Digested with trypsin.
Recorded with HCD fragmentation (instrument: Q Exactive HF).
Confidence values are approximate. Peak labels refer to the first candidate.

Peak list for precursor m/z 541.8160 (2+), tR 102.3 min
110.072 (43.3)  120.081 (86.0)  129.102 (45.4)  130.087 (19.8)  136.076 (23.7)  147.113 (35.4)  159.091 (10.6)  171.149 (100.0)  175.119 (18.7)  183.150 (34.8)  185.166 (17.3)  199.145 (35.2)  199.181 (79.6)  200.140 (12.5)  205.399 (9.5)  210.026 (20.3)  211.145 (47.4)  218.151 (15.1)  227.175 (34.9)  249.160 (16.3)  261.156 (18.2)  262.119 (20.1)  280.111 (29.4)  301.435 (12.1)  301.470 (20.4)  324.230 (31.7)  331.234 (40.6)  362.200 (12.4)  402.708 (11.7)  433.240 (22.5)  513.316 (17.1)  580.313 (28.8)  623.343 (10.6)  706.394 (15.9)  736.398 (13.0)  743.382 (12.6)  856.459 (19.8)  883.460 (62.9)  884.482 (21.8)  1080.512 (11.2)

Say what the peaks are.
120.081  imm. F
129.102  y1-H2O+
130.087  y1-NH3+
136.076  imm. Y
147.113  y1+
199.181  a2+
227.175  b2+
261.156  y2+
362.200  y3+
433.240  y4+
580.313  y5+
743.382  y6+
856.459  y7+

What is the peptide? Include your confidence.
LLIYFATNK, probability 99%

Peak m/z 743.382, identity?
Identity of m/z 743.382: y6+ - the last 6 residues (YFATNK), charge 1+.